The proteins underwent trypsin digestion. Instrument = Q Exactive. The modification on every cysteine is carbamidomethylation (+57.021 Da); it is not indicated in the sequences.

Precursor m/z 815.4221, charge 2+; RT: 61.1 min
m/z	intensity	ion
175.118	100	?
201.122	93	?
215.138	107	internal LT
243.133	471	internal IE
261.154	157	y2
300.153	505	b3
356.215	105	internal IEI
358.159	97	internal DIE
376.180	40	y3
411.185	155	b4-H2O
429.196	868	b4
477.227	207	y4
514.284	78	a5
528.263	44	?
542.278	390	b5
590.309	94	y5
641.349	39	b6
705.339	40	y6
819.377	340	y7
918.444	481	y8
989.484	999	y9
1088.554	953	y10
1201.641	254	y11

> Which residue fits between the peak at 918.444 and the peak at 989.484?
Measured gap 71.040 versus residue mass 71.037: a match to alanine (A).

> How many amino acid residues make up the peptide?
15 amino acid residues.

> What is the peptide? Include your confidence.
#1 ADIEIVAVNDLTDNK, probability 0.99